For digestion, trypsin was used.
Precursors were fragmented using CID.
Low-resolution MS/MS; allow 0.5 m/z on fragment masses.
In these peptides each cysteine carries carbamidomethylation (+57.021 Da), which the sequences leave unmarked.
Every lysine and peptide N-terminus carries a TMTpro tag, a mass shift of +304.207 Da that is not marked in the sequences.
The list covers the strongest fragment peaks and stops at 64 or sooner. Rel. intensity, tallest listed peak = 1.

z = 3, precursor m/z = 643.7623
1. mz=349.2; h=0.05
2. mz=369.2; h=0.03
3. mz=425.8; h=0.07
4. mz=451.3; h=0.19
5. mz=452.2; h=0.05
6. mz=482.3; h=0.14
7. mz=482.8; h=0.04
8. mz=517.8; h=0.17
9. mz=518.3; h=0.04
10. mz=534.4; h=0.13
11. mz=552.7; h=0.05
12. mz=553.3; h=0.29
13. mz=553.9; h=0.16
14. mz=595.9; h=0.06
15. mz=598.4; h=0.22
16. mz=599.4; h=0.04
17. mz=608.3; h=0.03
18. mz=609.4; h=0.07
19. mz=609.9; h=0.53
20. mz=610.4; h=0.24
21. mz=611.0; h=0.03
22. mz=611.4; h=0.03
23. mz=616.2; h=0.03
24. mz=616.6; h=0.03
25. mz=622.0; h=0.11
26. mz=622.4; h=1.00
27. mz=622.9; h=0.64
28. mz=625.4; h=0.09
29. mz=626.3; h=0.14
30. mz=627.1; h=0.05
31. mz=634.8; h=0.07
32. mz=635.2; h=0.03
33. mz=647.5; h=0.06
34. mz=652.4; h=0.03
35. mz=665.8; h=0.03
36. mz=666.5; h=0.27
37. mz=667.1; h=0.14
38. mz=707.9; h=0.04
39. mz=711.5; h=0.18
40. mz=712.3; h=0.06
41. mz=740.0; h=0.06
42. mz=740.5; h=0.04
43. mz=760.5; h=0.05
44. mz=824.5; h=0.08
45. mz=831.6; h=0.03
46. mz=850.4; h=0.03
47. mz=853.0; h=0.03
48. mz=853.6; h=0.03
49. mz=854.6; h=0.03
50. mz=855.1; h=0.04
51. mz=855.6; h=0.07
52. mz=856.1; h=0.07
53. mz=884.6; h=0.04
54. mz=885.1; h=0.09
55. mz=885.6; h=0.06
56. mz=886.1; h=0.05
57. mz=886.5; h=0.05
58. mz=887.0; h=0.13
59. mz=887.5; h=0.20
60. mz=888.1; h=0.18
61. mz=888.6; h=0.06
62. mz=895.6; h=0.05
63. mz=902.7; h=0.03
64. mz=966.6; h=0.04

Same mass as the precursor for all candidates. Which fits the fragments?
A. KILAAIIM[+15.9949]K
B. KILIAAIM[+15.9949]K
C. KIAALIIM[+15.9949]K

KILAAIIM[+15.9949]K, labeled A. Matched b and y ions: 15 for A, 12 for B and 11 for C.

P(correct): 99%
Explained peaks: 451.3 -> y1; 598.4 -> y2; 711.5 -> y3; 824.5 -> y4; 895.6 -> y5; 966.6 -> y6; 482.3 -> b3^2+; 517.8 -> b4^2+; 553.3 -> b5^2+; 609.9 -> b6^2+; 666.5 -> b7^2+; 452.2 -> y1 isotope; 599.4 -> y2 isotope; 712.3 -> y3 isotope